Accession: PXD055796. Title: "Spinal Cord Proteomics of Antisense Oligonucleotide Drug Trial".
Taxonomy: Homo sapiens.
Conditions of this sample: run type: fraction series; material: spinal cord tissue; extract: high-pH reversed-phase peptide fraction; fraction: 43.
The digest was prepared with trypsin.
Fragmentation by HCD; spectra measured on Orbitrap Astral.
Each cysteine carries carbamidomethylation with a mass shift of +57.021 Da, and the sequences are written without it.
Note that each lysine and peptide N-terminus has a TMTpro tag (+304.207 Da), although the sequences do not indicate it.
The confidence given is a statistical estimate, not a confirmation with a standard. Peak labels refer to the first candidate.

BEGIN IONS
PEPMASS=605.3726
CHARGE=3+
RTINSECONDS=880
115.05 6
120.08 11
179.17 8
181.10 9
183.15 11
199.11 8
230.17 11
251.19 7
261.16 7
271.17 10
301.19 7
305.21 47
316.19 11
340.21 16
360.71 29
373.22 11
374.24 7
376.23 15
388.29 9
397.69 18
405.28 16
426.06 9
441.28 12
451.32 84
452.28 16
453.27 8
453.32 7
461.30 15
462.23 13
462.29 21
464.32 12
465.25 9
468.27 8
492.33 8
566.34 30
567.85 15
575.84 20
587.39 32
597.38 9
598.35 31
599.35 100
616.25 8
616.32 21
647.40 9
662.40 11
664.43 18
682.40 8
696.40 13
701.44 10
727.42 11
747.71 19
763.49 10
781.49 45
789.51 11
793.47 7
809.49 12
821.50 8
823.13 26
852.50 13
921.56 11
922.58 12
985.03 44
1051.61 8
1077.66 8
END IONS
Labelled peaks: [(664.43, "y3"), (763.49, "y4"), (452.28, "b1"), (599.35, "b2"), (696.40, "b3"), (809.49, "b4"), (922.58, "b5"), (1051.61, "b6"), (647.40, "y3-NH3"), (781.49, "a4"), (120.08, "imm(F)"), (305.21, "whole tag")]
Top candidate: FFPLIEVNKV
ID confidence: almost certain
PTMs: only the fixed ones | Precursor mass error: -2.2 ppm | Bond coverage: 7 of 9 | Measured neutral mass: 1813.096 Da | Order not shown by the fragments: N8-V10